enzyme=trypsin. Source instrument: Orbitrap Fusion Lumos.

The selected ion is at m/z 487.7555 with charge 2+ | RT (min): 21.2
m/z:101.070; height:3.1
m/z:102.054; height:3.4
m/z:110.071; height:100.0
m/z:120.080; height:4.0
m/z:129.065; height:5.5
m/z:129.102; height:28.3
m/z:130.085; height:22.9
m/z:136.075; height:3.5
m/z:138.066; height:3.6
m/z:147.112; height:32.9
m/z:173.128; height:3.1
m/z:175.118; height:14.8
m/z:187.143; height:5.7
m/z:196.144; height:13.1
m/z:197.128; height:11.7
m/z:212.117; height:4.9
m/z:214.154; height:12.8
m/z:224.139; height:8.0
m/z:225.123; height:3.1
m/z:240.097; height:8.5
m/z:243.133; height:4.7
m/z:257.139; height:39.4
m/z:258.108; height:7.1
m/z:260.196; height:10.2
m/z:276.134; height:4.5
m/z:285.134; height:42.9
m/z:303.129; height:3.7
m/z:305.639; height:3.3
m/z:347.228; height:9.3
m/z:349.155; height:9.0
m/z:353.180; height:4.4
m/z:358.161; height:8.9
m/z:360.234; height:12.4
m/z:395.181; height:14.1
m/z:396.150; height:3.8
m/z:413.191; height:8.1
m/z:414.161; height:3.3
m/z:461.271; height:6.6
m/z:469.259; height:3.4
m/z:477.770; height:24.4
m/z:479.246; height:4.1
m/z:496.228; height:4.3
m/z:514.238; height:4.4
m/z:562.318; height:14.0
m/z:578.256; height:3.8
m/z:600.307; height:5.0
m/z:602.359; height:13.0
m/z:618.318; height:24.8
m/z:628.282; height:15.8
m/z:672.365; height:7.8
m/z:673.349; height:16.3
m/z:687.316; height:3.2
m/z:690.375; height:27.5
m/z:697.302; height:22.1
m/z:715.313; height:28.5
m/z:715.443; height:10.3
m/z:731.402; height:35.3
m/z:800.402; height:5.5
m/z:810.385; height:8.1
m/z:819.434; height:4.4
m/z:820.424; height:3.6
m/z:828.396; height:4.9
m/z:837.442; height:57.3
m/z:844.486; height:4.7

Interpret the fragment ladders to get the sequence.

A neutral mass of 973.496 Da follows from the precursor at m/z 487.7555 with charge 2+.

y series from the C-terminal end, starting value H2O + H+ (19.018):
y1 147.112: +128.094 = K
y2 260.196: +113.084 = L/I
y3 347.228: +87.032 = S
y4 461.271: +114.043 = N
y5 562.318: +101.047 = T
y6 690.375: +128.057 = Q
y7 837.442: +147.067 = F
Between the last y ion and the whole peptide (MH+): 137.06 = H

Stepping through the b ions from the N-terminus, beginning from a proton (1.007):
b2 285.134: +284.127 = tentatively F + H, order unknown
b3 413.191: +128.057 = Q
b4 514.238: +101.047 = T
b5 628.282: +114.044 = N
b6 715.313: +87.031 = S
b7 828.396: +113.083 = L/I
Gap from the last b ion to MH+ - H2O: 128.10 = K

HFQTNSLK, calculated mass 973.498 Da, is the peptide that was matched. Telling L from I takes more than these masses.

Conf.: 99%
Peak assignments:
immonium H 110.07
y7 837.44
b2 285.13
a2 257.14
y1 147.11
b6 715.31
y1-H2O 129.10
y6 690.38
y1-NH3 130.09
b6-H2O 697.30
y6-NH3 673.35
b5 628.28
b3-H2O 395.18
y5 562.32
y2 260.20
y3 347.23
b6-H2O++ 349.16
b6++ 358.16
b7-H2O 810.39
b3 413.19
y6-H2O 672.37
y4 461.27
a7 800.40
b7 828.40
internal FQ 276.13
b4 514.24
y7-H2O 819.43
b4-H2O 496.23
prec-NH3++ 479.25
immonium F 120.08
internal TNS 303.13
y7-NH3 820.42
b5-H2O++ 305.64
a6 687.32
immonium Q 101.07
Likely also present: QLLEEGKR, 2+, precursor 486.78. Ions: y1 175.12, y3 360.23, y5 618.32, y6 731.40, y7 844.49